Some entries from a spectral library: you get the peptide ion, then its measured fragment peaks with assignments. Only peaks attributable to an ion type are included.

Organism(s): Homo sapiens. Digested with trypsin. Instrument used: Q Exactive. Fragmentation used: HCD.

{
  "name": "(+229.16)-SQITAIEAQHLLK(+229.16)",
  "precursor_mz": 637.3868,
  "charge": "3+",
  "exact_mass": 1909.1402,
  "mz_array": [223.16, 230.17, 243.13, 251.15, 317.20, 337.16, 370.25, 376.28, 417.27, 445.26, 489.36, 530.35, 558.34, 602.44, 641.38, 654.86, 659.39, 702.44, 712.42, 730.43, 739.50, 815.52, 843.52, 850.53, 938.60, 972.56, 1043.60, 1171.65],
  "intensity_array": [14, 68, 6, 12, 6, 5, 14, 71, 5, 26, 100, 6, 21, 59, 10, 6, 28, 6, 11, 82, 25, 5, 30, 6, 5, 30, 17, 17],
  "assignment": ["internal HL-CO", "tag ion", "internal IE", "internal HL", "b(1)", "internal AQH", "y(4) 2+", "y(1)", "a(2)", "b(2)", "y(2)", "a(3)", "b(3)", "y(3)", "b(4)-H2O", "b(10) 2+", "b(4)", "a(5)", "b(5)-H2O", "b(5)", "y(4)", "a(6)", "b(6)", "y(5)-NH3", "y(6)", "b(7)", "b(8)", "b(9)"]
}
Conf.: secure, 99%

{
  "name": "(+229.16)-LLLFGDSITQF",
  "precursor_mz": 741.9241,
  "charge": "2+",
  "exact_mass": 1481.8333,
  "mz_array": [120.08, 166.09, 197.13, 202.12, 203.07, 205.10, 212.10, 215.14, 230.11, 230.17, 242.08, 260.09, 276.13, 277.12, 284.16, 294.15, 302.17, 315.26, 320.12, 343.25, 378.17, 428.34, 456.34, 541.43, 569.42, 688.50, 716.49, 773.51, 888.54, 947.58, 957.56, 975.57, 1060.66, 1070.64, 1088.65, 1171.69],
  "intensity_array": [28, 13, 4, 2, 2, 2, 4, 5, 28, 28, 6, 2, 46, 27, 2, 2, 2, 14, 6, 47, 4, 8, 72, 10, 100, 8, 39, 21, 84, 13, 32, 51, 6, 4, 6, 2],
  "assignment": ["imm F", "y(1)", "internal IT-H2O", "internal TQ-CO", "internal DS", "internal FG", "internal TQ-H2O", "internal IT", "internal TQ", "tag ion", "internal GDS-H2O", "internal GDS", "y(2)-H2O", "y(2)-NH3", "internal SIT-H2O", "y(2)", "internal SIT", "a(1)", "internal FGD", "b(1)", "y(3)-NH3", "a(2)", "b(2)", "a(3)", "b(3)", "a(4)", "b(4)", "b(5)", "b(6)", "a(7)", "b(7)-H2O", "b(7)", "a(8)", "b(8)-H2O", "b(8)", "b(9)-H2O"]
}
Conf.: secure, 99%

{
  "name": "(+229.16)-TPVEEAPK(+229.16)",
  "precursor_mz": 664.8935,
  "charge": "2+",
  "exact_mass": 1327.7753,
  "mz_array": [169.13, 197.13, 230.17, 303.22, 326.17, 331.22, 376.28, 455.21, 473.33, 499.34, 526.25, 527.34, 544.37, 655.40, 656.38, 673.41, 785.42, 802.45, 856.46, 998.57],
  "intensity_array": [9, 5, 100, 29, 3, 44, 25, 3, 92, 3, 3, 5, 16, 4, 13, 4, 21, 10, 13, 26],
  "assignment": ["internal PV-CO", "internal PV", "tag ion", "a(1)", "internal PVE", "b(1)", "y(1)", "internal PVEE", "y(2)", "a(3)", "internal PVEEA", "b(3)", "y(3)", "y(4)-H2O", "b(4)", "y(4)", "b(5)", "y(5)", "b(6)", "y(7)"]
}
Conf.: secure, 99%

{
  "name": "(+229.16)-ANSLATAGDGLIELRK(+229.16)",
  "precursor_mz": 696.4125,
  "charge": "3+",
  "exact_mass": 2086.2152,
  "mz_array": [230.17, 243.13, 273.21, 301.21, 323.23, 376.28, 415.25, 474.29, 502.28, 515.35, 529.35, 587.37, 615.37, 628.43, 645.46, 686.40, 690.74, 701.42, 736.93, 757.48, 774.50, 787.45, 793.48, 858.49, 870.56, 887.59, 1030.54, 1040.67, 1057.69, 1087.56, 1200.64, 1201.65, 1229.74, 1300.79, 1401.82, 1442.77, 1472.87],
  "intensity_array": [100, 6, 20, 20, 34, 48, 18, 11, 31, 14, 100, 13, 35, 15, 12, 30, 13, 8, 6, 25, 6, 17, 10, 10, 9, 5, 29, 6, 20, 17, 5, 6, 11, 10, 10, 6, 10],
  "assignment": ["tag ion", "internal IE", "a(1)", "b(1)", "y(3) 2+", "y(1)", "b(2)", "a(3)", "b(3)", "y(2)-NH3", "y(7) 2+", "a(4)", "b(4)", "y(3)-NH3", "y(3)", "b(5)", "precursor-NH3 3+", "y(11) 2+", "y(12) 2+", "y(4)-NH3", "y(4)", "b(6)", "y(13) 2+", "b(7)", "y(5)-NH3", "y(5)", "b(9)", "y(7)-NH3", "y(7)", "b(10)", "b(11)", "b(11) isotope", "y(9)", "y(10)", "y(11)", "b(13)", "y(12)"]
}
Conf.: secure, 99%

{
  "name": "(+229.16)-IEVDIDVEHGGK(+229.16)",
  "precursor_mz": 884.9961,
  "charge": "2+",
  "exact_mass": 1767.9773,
  "mz_array": [230.17, 267.11, 315.26, 343.25, 376.28, 433.30, 444.30, 472.30, 490.32, 543.37, 571.37, 627.38, 686.39, 713.87, 756.42, 771.48, 799.47, 855.49, 875.99, 914.50, 970.52, 1013.57, 1083.60, 1142.61, 1198.63, 1279.67, 1297.70, 1336.69, 1426.74],
  "intensity_array": [100, 2, 24, 39, 14, 21, 10, 54, 60, 7, 14, 55, 72, 2, 18, 2, 15, 34, 3, 57, 12, 17, 20, 30, 11, 12, 4, 6, 11],
  "assignment": ["tag ion", "internal EH", "a(1)", "b(1)", "y(1)", "y(2)", "a(2)", "b(2)", "y(3)", "a(3)", "b(3)", "y(4)", "b(4)", "y(11) 2+", "y(5)", "a(5)", "b(5)", "y(6)", "precursor-H2O 2+", "b(6)", "y(7)", "b(7)", "y(8)", "b(8)", "y(9)", "b(9)", "y(10)", "b(10)", "y(11)"]
}
Conf.: secure, 99%